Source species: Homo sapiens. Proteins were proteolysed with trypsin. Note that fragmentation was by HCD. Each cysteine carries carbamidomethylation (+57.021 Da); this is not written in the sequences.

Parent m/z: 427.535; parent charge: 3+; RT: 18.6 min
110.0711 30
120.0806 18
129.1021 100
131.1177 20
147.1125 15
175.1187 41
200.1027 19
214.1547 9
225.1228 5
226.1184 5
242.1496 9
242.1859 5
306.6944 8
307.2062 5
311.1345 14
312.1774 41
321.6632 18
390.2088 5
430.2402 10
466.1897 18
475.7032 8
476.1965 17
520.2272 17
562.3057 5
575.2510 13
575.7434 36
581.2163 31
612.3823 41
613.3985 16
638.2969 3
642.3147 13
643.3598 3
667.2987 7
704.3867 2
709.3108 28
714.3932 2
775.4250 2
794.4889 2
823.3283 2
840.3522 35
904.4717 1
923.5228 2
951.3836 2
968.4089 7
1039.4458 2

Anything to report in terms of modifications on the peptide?
No, there is none to report.

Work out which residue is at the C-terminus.
It is arginine (R).

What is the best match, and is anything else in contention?
* LQAQMKDCMR (99%)

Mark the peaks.
175.1187  y1
200.1027  internal QA
214.1547  a2
225.1228  b2-NH3
242.1496  b2
466.1897  y3
475.7032  y7-H2O(2+)
476.1965  y7-NH3(2+)
520.2272  y8(2+)
575.2510  y9-H2O(2+)
575.7434  y9-NH3(2+)
581.2163  y4
709.3108  y5
823.3283  y6-NH3
840.3522  y6
951.3836  y7-NH3
968.4089  y7
1039.4458  y8

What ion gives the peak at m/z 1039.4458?
The ion at m/z 1039.4458 is y8, corresponding to the last 8 residues (AQMKDCMR), charge 1+.

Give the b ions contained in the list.
b2.

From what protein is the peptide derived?
Myosin-9 (MYH9, P35579), residues 1643 to 1652.